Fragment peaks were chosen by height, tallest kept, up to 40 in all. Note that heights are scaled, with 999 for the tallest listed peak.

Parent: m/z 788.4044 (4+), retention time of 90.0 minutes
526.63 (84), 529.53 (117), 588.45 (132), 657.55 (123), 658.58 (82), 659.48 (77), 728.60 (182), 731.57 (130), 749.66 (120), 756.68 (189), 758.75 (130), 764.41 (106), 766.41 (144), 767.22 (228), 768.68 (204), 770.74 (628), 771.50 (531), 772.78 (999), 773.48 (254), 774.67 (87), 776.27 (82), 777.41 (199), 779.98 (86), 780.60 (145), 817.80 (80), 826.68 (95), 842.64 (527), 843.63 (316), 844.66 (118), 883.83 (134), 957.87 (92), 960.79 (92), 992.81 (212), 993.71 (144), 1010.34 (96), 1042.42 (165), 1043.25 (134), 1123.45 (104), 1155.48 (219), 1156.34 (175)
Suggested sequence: [TMT6plex]-SLVQANPEVAM[Oxidation]DSIVHM[Oxidation]TQHISPTQR (0.85); alternatively something unlisted (0.15)
Calculated mass: 3149.5801 Da
Intensity explained: 33%
Cleavages seen: 7 of 25
Measured neutral mass: 3149.588 Da
Peak assignments:
b3: 529.53
y5: 588.45
b4: 657.55
b5: 728.60
y20³⁺: 770.74
b6: 842.64
b6 13C: 843.63
y15²⁺: 883.83
y17²⁺: 992.81
y20²⁺: 1155.48

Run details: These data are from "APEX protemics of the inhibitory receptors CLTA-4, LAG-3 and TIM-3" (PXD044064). The sample comes from Mus musculus. Sample details: strain: CL4 TCR transgenic BALB/c; material: CD8+ cytotoxic T cells; medium: IL-2 medium; extract: streptavidin pull-down of APEX2 biotinylated proteins. Digest: trypsin. Acquisition: CID on Orbitrap Fusion. Low-resolution MS/MS; allow 0.5 m/z on fragment masses.